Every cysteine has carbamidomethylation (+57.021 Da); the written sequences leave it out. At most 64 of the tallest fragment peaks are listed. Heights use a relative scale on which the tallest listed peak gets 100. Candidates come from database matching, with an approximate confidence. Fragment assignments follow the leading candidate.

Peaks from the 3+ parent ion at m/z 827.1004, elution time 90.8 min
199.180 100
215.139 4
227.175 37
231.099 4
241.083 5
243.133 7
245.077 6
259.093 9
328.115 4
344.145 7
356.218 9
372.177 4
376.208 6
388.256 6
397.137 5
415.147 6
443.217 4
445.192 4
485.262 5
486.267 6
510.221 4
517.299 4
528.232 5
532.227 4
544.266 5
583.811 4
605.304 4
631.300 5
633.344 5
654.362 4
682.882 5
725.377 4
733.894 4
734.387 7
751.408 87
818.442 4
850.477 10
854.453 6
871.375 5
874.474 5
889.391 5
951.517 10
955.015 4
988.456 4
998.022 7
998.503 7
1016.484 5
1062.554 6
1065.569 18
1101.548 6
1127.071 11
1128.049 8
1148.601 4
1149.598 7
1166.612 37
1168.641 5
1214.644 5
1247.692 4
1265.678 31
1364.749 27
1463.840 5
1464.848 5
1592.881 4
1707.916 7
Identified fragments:
  199.180 a2
  215.139 int(IE-CO)
  227.175 b2
  231.099 int(EE-CO)
  241.083 int(EE-H2O)
  243.133 int(IE)
  245.077 int(DE)
  259.093 int(EE)
  344.145 int(DEV)
  356.218 b3
  372.177 int(IEE)
  376.208 y6++
  388.256 y3
  443.217 int(DEVV)
  445.192 int(SIDE)
  485.262 b4
  517.299 y4
  583.811 y10++
  605.304 int(PHELQ)
  633.344 y11++
  654.362 y5
  682.882 y12++
  734.387 y6-NH3
  751.408 y6
  850.477 y7
  854.453 y15++
  951.517 y8
  998.022 y18++
  1016.484 b9
  1062.554 y19++
  1065.569 y9
  1127.071 y20++
  1148.601 y10-H2O
  1149.598 y10-NH3
  1166.612 y10
  1247.692 y11-H2O
  1265.678 y11
  1364.749 y12
  1463.840 y13
  1464.848 y13 M+1
  1592.881 y14
  1707.916 y15
Match: LIEESSIDEVVVTNTVPHELQK
Confidence: firm
Alternatives: none in contention
Molecular formula: C108H179N27O39 | Calculated mass: 2478.2853 Da | Precursor error: -2.4 ppm | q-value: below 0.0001 | Measured neutral mass: 2478.279 Da | Order not fixed by the main ion series: S5-I7, L20-K22

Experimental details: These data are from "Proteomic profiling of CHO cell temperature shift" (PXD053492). The sample is from Cricetulus griseus. Proteins were subjected to digestion with trypsin. Which instrument and fragmentation? Orbitrap Eclipse and HCD.